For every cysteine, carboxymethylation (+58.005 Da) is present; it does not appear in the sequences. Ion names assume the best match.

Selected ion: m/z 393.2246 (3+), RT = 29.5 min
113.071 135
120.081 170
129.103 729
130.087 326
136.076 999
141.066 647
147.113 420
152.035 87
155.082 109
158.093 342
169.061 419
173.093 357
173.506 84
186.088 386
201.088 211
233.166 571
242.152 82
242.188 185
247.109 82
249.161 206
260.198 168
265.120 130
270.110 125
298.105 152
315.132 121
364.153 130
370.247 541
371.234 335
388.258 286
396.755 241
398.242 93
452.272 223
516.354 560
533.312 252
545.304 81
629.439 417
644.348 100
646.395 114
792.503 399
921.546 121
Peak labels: 136.076 imm(Y), 129.103 y1-18, 516.354 y4, 370.247 y3-18, 147.113 y1, 169.061 b2-17, 629.439 y5, 792.503 y6, 186.088 b2, 173.093 int(AE-28), 158.093 a2, 371.234 y3-17, 130.087 y1-17, 388.258 y3, 533.312 int(YLKQ), 396.755 y6^2, 452.272 y7-18^2, 201.088 int(AE), 242.188 y2-18, 260.198 y2, 364.153 int(AEY), 921.546 y7, 315.132 int(NAE), 242.152 int(QI), 545.304 y9-17^2
Assignment: ANAEYLKQIK [99%]
Precursor error: +1.4 ppm
Share of listed intensity explained: 75%
Taxon: Mytilus edulis

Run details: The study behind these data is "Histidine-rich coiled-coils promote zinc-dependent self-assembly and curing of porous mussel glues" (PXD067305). Sample: Mytilus edulis. The digestion used trypsin. Data acquired on Orbitrap Fusion.